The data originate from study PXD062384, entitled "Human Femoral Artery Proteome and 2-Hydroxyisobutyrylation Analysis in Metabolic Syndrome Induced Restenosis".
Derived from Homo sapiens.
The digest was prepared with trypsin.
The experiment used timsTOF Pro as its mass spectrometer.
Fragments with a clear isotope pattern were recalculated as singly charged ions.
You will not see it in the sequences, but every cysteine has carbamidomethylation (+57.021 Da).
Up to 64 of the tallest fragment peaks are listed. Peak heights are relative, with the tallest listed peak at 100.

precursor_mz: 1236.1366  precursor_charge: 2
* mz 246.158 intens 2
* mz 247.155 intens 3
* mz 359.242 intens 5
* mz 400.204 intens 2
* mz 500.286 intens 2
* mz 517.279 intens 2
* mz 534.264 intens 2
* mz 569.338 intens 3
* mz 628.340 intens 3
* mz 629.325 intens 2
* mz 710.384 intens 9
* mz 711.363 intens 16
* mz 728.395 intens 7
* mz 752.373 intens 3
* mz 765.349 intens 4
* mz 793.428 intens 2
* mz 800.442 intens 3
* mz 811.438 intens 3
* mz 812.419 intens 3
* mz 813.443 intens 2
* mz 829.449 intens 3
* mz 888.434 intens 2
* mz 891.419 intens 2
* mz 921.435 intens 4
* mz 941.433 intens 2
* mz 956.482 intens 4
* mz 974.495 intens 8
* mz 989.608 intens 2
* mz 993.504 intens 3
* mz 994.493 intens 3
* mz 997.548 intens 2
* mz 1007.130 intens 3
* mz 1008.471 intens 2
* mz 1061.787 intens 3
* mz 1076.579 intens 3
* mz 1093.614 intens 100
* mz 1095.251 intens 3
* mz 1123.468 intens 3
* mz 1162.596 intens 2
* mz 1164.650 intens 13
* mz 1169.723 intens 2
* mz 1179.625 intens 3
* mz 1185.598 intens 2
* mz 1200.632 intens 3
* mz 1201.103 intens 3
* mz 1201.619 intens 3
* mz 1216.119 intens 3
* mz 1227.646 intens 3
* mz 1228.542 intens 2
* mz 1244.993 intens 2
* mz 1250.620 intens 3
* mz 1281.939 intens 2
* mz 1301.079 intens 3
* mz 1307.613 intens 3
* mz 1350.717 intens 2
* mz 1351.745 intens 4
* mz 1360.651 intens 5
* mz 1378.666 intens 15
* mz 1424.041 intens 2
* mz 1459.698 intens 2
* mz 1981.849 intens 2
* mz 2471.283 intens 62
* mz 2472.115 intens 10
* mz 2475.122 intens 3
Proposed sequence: NVSINTVTYEWAPPVQNQALAR
Conf.: 90%
Next best: none in contention
Error: -0.7 ppm; Cleavages seen: 9 of 21; From protein: Testin (TES, Q9UGI8); Protein's organism: Homo sapiens
Fragment annotation:
- 246.158: y2
- 359.242: y3
- 800.442: y7
- 1093.614: y10
- 1164.650: y11
- 1350.717: y12
- 629.325: b6
- 728.395: b7
- 829.449: b8
- 1307.613: b11
- 1378.666: b12
- 1076.579: y10-NH3
- 710.384: b7-H2O
- 711.363: b7-NH3
- 811.438: b8-H2O
- 812.419: b8-NH3
- 974.495: b9-H2O
- 1360.651: b12-H2O
- 1227.646: prec-NH3²⁺
- 2471.283: prec